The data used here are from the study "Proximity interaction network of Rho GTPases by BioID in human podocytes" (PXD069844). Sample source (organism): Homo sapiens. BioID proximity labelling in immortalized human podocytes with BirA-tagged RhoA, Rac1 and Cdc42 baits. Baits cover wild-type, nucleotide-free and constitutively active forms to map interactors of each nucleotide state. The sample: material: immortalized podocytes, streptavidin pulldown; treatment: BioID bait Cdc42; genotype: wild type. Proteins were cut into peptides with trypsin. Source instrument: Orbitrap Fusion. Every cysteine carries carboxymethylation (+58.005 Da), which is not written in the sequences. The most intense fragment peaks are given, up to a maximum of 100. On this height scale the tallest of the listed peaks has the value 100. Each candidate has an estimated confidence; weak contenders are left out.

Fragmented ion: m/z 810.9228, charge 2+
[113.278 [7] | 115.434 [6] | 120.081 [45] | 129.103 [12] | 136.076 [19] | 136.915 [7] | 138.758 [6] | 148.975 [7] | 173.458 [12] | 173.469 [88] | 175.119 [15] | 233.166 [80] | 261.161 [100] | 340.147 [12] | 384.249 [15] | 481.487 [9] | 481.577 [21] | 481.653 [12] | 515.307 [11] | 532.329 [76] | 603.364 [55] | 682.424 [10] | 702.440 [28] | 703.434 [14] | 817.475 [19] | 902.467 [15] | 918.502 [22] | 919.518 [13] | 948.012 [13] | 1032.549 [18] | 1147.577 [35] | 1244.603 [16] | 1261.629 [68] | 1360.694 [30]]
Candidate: IFVNS[Formyl]NTDVAPFLR
Posterior probability: 90%
Other candidates: -
Calculated monoisotopic mass: 1619.8308 Da
Mass error: +0.2 ppm
Bonds covered: 9 of 13
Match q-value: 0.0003
From protein: Probable ATP-dependent RNA helicase DDX27 (DDX27, Q96GQ7)
Residues: 392-405
Measured neutral mass: 1619.831 Da
Fragment ions: 120.081: immonium F | 175.119: y1+ | 233.166: a2+ | 261.161: b2+ | 515.307: y4-NH3+ | 532.329: y4+ | 603.364: y5+ | 702.440: y6+ | 918.502: y8+ | 1032.549: y9+ | 1147.577: y10+ | 1244.603: y11-NH3+ | 1261.629: y11+ | 1360.694: y12+